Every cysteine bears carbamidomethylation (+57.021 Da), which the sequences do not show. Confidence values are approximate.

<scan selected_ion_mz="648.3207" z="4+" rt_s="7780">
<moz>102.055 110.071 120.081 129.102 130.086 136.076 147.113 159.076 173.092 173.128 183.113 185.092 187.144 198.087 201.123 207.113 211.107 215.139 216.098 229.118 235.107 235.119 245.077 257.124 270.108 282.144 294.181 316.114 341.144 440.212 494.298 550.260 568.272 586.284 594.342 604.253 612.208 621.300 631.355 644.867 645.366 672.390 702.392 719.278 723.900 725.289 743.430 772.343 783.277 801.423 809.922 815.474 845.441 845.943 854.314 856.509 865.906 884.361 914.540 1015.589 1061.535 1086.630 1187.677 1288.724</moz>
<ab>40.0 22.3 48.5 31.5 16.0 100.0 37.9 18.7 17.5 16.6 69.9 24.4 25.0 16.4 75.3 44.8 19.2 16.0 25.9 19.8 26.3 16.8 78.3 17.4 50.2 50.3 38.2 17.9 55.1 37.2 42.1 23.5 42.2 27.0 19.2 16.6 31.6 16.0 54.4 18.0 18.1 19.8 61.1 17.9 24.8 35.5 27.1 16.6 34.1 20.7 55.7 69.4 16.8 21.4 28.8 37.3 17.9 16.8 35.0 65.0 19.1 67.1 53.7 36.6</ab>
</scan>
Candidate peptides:
- EVAANTADEAGDGTTTATVLAHSIFK (confidence 99%)
Formula: C110H176N30O42; Calculated monoisotopic mass: 2589.2558 Da; Intensity explained: 62%; Neutral mass: 2589.254 Da; Residues whose order the peaks leave open: E1-V2, A3-T6, A7-D8, G11-D12, G13-T14, S23-I24
Fragment annotation: 245.077: int(DE), 201.123: a2, 815.474: y7, 1086.630: y10, 1015.589: y9, 702.392: y6, 809.922: y16++, 631.355: y5, 1187.677: y11, 282.144: b3-H2O, 120.081: Imm-F, 568.272: b6-H2O, 494.298: y4, 102.055: a1, 294.181: y2, 147.113: y1, 1288.724: y12, 914.540: y8, 129.102: y1-H2O, 586.284: b6, 216.098: int(NT), 723.900: y14++, 110.071: Imm-H, 845.943: y17++ M+1, 229.118: b2, 211.107: b2-H2O, 594.342: y11++, 159.076: int(GT), 645.366: y12++ M+1, 644.867: y12++, 316.114: int(ADE), 173.092: int(TA), 257.124: int(AAN), 884.361: b9-NH3, 845.441: y17++, 772.343: b8, 198.087: int(NT-H2O), 130.086: y1-NH3

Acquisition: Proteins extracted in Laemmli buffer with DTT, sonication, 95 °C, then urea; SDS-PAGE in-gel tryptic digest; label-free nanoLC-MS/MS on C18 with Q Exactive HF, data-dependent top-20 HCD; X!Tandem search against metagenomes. The sample: organism: microbial mat metagenome (Epsilon- and Gammaproteobacteria); material: filamentous microbial biofilm; setting: shallow-water marine gas vent, about 3 m depth; extract: total protein, Laemmli buffer and urea, in-gel trypsin digest; method: label-free nanoLC-MS/MS, C18, Q Exactive HF, data-dependent acquisition. Proteins were cut into peptides with trypsin.